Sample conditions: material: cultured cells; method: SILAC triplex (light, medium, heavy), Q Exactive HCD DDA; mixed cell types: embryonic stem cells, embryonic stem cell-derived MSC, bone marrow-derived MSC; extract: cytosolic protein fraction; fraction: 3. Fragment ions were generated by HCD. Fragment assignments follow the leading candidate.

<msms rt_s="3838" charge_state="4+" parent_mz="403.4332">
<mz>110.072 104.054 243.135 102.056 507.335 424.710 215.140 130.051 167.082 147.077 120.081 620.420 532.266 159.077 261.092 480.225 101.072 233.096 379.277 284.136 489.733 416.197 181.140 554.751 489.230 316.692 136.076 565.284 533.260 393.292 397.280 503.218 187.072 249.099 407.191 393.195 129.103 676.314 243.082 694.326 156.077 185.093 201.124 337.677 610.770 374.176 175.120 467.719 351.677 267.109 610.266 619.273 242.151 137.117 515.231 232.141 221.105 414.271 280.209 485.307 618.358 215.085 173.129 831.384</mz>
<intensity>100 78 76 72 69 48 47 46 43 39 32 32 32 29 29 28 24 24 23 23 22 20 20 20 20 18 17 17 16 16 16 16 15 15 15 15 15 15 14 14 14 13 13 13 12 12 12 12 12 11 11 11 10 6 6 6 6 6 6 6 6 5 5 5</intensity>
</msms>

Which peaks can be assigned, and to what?
101.072: Imm-Q
102.056: Imm-E
104.054: Imm-M
110.072: Imm-H
130.051: y1-NH3+
147.077: y1+
215.140: a2+
233.096: int EM-CO
243.082: int EM-H2O
243.135: b2+
261.092: int EM
267.109: y2-NH3+
284.136: y2+
374.176: b3+
416.197: y7-NH3++
424.710: y7++
480.225: y8-H2O++
489.230: y8++
489.733: y8++ 13C
503.218: b4+
554.751: y9++
610.266: y10-H2O++
610.770: y10-H2O++ 13C
619.273: y10++
831.384: y7-NH3+

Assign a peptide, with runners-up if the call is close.
LEMEMEAARHEHQ
P(correct): 99%

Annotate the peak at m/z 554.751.
Ion y9++ is the peak at m/z 554.751: the last 9 residues (MEAARHEHQ), charge 2+.

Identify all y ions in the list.
y1, y2, y7, y8, y9 and y10.

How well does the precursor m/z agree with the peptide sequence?
Against the calculated m/z of 403.4317, the error is +3.7 ppm.

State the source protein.
Non-POU domain-containing octamer-binding protein (NONO, Q15233), residues 296 to 308.